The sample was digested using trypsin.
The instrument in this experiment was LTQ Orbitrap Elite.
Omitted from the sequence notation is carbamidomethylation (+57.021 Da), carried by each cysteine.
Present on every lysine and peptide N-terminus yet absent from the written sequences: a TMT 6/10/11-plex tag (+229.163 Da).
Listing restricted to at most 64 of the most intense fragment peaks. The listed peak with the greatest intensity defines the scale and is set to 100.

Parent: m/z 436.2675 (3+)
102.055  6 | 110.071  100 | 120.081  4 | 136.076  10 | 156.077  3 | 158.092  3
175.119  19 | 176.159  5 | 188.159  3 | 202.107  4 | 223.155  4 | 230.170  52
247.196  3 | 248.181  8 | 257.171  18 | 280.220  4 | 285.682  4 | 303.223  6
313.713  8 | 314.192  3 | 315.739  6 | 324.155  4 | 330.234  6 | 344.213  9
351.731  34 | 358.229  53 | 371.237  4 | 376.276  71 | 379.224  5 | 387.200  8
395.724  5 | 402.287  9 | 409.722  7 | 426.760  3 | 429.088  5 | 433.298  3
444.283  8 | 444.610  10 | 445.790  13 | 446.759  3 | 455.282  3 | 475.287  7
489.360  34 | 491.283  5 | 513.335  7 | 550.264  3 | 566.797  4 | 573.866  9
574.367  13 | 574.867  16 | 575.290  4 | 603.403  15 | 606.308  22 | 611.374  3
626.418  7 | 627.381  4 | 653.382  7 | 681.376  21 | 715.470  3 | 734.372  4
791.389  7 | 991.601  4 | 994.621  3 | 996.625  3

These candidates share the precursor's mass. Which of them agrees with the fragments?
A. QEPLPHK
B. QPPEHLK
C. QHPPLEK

Choice B, QPPEHLK. Match counts for b and y ions: 5 for A, 10 for B and 3 for C.

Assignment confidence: 99%
Annotated peaks:
ion	m/z
Imm-E	102.06
Imm-H	110.07
intact tag	230.17
y3++	313.71
int PPE	324.16
a1	330.23
b1	358.23
y1	376.28
b5++	409.72
y5++	426.76
b2	455.28
y6++	475.29
y2	489.36
y3	626.42
a4	653.38
b4	681.38